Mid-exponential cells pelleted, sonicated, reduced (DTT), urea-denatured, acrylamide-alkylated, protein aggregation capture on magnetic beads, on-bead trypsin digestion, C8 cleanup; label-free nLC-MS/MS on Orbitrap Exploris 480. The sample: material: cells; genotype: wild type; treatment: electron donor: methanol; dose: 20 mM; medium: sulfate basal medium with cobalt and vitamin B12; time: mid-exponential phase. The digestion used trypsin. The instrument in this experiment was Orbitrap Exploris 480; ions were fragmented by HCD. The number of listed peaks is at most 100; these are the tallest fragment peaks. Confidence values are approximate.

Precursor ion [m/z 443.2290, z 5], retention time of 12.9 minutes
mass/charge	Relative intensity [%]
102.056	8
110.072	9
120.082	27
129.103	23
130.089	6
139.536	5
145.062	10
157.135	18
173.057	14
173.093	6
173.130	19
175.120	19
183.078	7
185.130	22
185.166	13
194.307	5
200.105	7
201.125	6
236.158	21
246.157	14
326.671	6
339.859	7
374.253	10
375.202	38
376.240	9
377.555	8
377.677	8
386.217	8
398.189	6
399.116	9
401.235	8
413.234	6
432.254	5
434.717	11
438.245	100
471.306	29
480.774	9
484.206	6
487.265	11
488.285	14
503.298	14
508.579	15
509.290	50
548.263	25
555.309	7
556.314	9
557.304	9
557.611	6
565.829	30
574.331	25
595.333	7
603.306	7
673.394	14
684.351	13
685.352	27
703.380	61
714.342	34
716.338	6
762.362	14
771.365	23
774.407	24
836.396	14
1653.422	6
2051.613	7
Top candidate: TRPMGHDTIERGDGFAPAKR
Confidence: highly likely
Close rivals: -
PTMs: none
Molecular formula: C93H150N32O29S
Monoisotopic mass: 2211.0967 Da
Explained intensity: 16%
Protein match: Ribosomal RNA small subunit methyltransferase A (rsmA, A0A4V0YQU4)
Neutral mass: 2211.109 Da
Order not fixed by the main ion series: T1-D7, T8-G14, A18-K19
Assigned peaks: y(4)+ = 471.306, Imm-F = 120.082, y(4)++ = 236.158, y(1)+ = 175.120, b(14)+++ = 508.579, b(14)++ = 762.362, y(3)+ = 374.253, Imm-H = 110.072, Imm-E = 102.056, b(15)+++ = 557.611, b(7)++ = 398.189